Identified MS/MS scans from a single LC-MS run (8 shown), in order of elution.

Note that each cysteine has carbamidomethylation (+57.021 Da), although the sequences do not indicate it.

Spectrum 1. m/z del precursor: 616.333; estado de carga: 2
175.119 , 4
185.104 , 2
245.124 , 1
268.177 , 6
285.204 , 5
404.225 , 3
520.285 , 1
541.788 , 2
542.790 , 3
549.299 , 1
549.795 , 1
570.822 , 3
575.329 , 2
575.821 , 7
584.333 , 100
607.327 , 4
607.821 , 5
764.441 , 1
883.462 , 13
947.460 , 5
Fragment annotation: 175.119 y1; 245.124 y2-NH3; 268.177 b2-NH3; 285.204 b2; 404.225 y4; 584.333 precursor-CH4SO^2; 607.327 precursor-H2O^2; 607.821 precursor-NH3^2; 764.441 b7-CH4SO; 883.462 y9-CH4SO; 947.460 y9
Proposed sequence: KRPLM(ox)GEAASR
Posterior probability: 90%

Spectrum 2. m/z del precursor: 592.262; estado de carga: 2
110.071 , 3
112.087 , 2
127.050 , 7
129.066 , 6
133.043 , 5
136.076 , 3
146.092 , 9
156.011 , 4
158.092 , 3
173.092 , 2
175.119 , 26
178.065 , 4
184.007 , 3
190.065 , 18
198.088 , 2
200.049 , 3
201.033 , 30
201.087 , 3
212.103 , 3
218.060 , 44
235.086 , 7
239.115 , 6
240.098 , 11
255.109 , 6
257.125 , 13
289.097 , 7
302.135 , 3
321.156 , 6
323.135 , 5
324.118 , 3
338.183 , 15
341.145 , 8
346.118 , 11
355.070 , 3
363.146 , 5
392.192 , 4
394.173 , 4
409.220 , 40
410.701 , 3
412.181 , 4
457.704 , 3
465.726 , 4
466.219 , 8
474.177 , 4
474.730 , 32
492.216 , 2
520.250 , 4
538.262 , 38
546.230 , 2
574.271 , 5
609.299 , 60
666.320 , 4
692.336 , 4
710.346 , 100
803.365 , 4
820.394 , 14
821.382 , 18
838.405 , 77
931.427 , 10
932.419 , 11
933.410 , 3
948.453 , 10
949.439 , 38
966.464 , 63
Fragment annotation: 112.087 imm. R-NH3; 133.043 imm. C(cam); 136.076 imm. Y; 158.092 y1-NH3; 173.092 internal-TA; 175.119 y1; 190.065 a2; 200.049 b2-H2O; 201.087 internal-AE; 218.060 b2; 257.125 internal-QQ; 289.097 internal-CQ; 302.135 internal-TAE; 321.156 y2-NH3; 338.183 y2; 346.118 b3; 392.192 y3-NH3; 409.220 y3; 410.701 y7-H2O^2; 474.177 b4; 474.730 y8-H2O^2; 520.250 y4-H2O; 538.262 y4; 609.299 y5; 692.336 y6-H2O; 710.346 y6; 820.394 y7-H2O; 821.382 y7-NH3; 838.405 y7; 948.453 y8-H2O; 949.439 y8-NH3; 966.464 y8
Proposed sequence: GCQQTAEAYR
Posterior probability: 99%

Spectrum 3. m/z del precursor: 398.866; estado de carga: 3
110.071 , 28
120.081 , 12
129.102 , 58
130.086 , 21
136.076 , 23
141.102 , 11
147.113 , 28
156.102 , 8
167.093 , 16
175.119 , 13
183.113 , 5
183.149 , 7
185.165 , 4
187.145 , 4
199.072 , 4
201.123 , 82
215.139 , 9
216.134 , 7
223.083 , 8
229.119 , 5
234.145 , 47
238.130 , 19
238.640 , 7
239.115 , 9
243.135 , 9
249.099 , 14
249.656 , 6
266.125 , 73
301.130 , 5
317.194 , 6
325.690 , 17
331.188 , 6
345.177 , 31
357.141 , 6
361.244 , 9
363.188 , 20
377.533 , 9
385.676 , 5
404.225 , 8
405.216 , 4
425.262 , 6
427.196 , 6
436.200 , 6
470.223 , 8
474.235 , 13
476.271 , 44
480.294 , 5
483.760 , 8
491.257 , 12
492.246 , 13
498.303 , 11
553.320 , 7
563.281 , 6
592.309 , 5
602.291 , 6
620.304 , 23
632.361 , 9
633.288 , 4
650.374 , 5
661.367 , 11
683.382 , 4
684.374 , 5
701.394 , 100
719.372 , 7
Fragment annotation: 110.071 imm. H; 129.102 y1-H2O; 130.086 y1-NH3; 136.076 imm. Y; 147.113 y1; 249.656 y4^2; 331.188 y5^2; 357.141 b4-CH4SO; 361.244 y3; 377.533 precursor-CH4SO^3; 470.223 b5-CH4SO; 480.294 y4-H2O; 498.303 y4; 633.288 b6-CH4SO; 661.367 y5
Proposed sequence: M(ox)GSEIYHTLK
Posterior probability: 90%
Likely also present: KFESAGVIESK, charge 3, m/z 398.88; its peaks: 234.145 y2; 363.188 y3; 405.216 b3; 476.271 y4; 492.246 b4; 563.281 b5; 620.304 b6; 632.361 y6; 719.372 b7

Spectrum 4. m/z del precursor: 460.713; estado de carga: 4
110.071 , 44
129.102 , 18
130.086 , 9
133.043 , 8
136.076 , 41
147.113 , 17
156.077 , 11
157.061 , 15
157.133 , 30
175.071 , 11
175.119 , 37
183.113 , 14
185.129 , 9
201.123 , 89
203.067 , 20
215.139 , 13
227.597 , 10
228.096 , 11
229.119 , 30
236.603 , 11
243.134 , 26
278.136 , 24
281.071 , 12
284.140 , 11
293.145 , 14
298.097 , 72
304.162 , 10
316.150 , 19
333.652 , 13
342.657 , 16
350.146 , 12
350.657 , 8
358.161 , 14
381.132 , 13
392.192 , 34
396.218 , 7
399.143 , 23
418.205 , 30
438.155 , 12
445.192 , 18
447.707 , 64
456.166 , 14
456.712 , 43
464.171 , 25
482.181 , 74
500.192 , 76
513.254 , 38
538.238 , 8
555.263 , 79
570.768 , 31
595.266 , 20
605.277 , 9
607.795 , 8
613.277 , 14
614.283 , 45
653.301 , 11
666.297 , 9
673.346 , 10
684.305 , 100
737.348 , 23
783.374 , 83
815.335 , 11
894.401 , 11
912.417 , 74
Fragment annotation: 110.071 imm. H; 133.043 a1; 175.071 internal-SD-CO; 175.119 y1; 183.113 internal-IS-H2O; 201.123 internal-IS; 203.067 internal-SD; 215.139 internal-TI; 229.119 internal-DI; 243.134 internal-IE; 278.136 y4^2; 298.097 b2; 304.162 y2; 316.150 internal-ISD; 333.652 y5-H2O^2; 342.657 y5^2; 350.657 b6^2; 358.161 internal-DIE; 381.132 b3-H2O; 392.192 y6^2; 399.143 b3; 418.205 y3; 445.192 internal-SDIE; 447.707 y7-H2O^2; 456.712 y7^2; 482.181 b4-H2O; 500.192 b4; 513.254 y8^2; 538.238 y4-NH3; 555.263 y4; 570.768 y9^2; 595.266 b5-H2O; 605.277 y10-H2O^2; 613.277 b5; 614.283 y10^2; 666.297 y5-H2O; 684.305 y5; 783.374 y6; 815.335 b7; 894.401 y7-H2O; 912.417 y7
Proposed sequence: CHTTISDIEVEHNER
Posterior probability: 99%

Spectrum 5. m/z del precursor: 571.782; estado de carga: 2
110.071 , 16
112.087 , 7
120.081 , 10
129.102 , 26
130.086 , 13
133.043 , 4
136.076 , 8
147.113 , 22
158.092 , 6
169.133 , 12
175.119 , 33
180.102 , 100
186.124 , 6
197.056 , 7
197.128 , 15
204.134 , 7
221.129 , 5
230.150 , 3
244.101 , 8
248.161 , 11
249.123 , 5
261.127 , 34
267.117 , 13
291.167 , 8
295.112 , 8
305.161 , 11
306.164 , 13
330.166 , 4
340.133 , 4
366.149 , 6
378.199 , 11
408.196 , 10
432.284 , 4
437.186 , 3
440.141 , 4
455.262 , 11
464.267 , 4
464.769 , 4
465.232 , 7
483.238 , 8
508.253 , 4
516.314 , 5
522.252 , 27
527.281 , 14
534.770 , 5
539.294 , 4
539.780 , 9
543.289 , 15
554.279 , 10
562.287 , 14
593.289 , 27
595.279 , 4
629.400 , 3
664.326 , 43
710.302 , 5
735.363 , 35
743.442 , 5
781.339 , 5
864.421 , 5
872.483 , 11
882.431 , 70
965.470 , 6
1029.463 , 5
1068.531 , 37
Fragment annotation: 120.081 imm. F; 129.102 y1-H2O; 130.086 y1-NH3; 147.113 y1; 186.124 y2-H2O; 197.128 b2-CH4SO; 204.134 y2; 261.127 b2; 291.167 y3; 366.149 internal-M(ox)FA; 378.199 y4; 408.196 b3; 437.186 internal-M(ox)FAA; 465.232 y5; 522.252 y6; 539.780 precursor-CH4SO^2; 593.289 y7; 664.326 y8; 735.363 y9; 864.421 y10-H2O; 882.431 y10; 965.470 y11-CH4SO; 1029.463 y11
Proposed sequence: IM(ox)FAAAGSSSGK
Posterior probability: 99%

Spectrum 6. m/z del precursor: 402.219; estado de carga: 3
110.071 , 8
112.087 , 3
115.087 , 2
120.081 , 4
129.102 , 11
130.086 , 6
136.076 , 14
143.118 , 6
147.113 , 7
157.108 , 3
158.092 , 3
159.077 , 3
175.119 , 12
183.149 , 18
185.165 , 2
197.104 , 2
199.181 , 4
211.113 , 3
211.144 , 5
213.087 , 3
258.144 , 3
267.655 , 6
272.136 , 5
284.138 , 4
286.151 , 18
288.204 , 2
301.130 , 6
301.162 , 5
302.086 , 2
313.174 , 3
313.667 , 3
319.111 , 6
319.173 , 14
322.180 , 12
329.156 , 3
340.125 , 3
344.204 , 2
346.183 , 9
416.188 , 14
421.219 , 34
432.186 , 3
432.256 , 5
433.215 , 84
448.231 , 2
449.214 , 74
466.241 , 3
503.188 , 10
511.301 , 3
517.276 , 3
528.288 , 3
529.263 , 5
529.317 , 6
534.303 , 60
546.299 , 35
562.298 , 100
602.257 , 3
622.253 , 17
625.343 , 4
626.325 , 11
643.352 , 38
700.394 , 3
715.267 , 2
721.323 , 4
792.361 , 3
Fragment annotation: 112.087 imm. R-NH3; 136.076 imm. Y; 183.149 internal-IP-CO; 211.144 internal-IP; 258.144 internal-LSG; 272.136 y2-NH3; 286.151 b2; 301.162 internal-SGR; 313.174 y6-H2O^2; 313.667 y6-NH3^2; 322.180 y6^2; 329.156 y3-NH3; 346.183 y3; 416.188 y4-NH3; 421.219 a3; 432.186 b3-NH3; 433.215 y4; 449.214 b3; 511.301 internal-PLSGR; 528.288 y5-H2O; 534.303 a4; 546.299 y5; 562.298 b4; 625.343 y6-H2O; 626.325 y6-NH3; 643.352 y6
Proposed sequence: REYIPLSGRN
Posterior probability: 99%

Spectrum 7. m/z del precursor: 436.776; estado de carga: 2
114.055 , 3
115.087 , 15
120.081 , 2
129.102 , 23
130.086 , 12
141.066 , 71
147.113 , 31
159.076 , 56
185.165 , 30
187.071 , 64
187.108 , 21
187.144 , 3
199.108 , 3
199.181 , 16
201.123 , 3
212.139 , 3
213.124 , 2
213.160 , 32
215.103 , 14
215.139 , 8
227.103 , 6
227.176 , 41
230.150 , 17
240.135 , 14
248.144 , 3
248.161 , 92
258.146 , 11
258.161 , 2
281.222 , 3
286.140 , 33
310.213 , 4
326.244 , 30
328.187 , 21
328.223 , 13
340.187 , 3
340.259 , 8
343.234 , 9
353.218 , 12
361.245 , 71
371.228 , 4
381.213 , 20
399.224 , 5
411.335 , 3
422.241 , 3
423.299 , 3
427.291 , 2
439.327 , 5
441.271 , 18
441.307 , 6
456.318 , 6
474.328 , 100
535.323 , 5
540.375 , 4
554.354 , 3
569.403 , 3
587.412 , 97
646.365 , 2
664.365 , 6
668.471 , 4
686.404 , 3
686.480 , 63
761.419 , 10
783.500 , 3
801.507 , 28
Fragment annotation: 129.102 y1-H2O; 130.086 y1-NH3; 147.113 y1; 159.076 a2; 185.165 internal-VI-CO; 187.071 b2; 187.108 internal-DV-CO; 187.144 internal-LT-CO; 199.181 internal-IL-CO; 213.160 internal-VI; 215.103 internal-DV; 215.139 internal-LT; 227.176 internal-IL; 230.150 y2-H2O; 248.161 y2; 258.146 a3; 286.140 b3; 310.213 internal-LLT-H2O; 326.244 internal-VIL; 328.187 internal-DVI; 328.223 internal-LLT; 340.259 internal-ILL; 343.234 y3-H2O; 361.245 y3; 371.228 a4; 381.213 b4-H2O; 399.224 b4; 439.327 internal-VILL; 441.271 internal-DVIL; 441.307 internal-ILLT; 456.318 y4-H2O; 474.328 y4; 569.403 y5-H2O; 587.412 y5; 668.471 y6-H2O; 686.480 y6; 783.500 y7-H2O; 801.507 y7
Proposed sequence: ADVILLTK
Posterior probability: 99%

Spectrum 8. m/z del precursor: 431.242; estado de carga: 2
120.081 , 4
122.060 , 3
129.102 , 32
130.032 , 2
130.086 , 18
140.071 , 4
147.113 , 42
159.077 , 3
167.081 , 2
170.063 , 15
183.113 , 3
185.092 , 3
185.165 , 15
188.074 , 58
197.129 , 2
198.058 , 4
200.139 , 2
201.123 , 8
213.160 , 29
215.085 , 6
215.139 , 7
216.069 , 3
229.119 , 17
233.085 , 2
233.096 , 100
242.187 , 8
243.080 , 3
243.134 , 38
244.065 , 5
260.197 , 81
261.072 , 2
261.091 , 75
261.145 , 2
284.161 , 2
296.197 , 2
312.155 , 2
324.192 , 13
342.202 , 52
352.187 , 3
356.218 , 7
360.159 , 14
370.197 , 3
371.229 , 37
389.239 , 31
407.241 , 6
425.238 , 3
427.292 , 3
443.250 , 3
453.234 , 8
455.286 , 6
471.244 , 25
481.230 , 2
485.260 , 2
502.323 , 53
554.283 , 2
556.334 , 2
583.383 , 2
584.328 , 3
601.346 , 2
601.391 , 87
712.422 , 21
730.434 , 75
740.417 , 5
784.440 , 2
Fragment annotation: 129.102 y1-H2O; 130.086 y1-NH3; 147.113 y1; 185.165 internal-VL-CO; 201.123 internal-EV-CO; 213.160 internal-VL; 215.139 internal-LE-CO; 229.119 internal-EV; 233.096 a2; 242.187 y2-H2O; 243.080 b2-H2O; 243.134 internal-LE; 260.197 y2; 261.091 b2; 324.192 internal-EVL-H2O; 342.202 internal-EVL; 356.218 internal-LEL; 360.159 b3; 371.229 y3-H2O; 389.239 y3; 455.286 internal-VLEL; 471.244 internal-EVLE; 502.323 y4; 583.383 y5-H2O; 601.391 y5; 712.422 y6-H2O; 730.434 y6
Proposed sequence: MEVLELK
Posterior probability: 99%

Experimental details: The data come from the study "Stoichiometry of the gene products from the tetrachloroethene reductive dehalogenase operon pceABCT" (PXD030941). The sample comes from Dehalobacter restrictus. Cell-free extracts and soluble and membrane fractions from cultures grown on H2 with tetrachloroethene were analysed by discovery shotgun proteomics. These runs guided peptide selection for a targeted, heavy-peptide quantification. Digested with trypsin. Mass spectrometer: Orbitrap Exploris 480. Fragmentation method: HCD.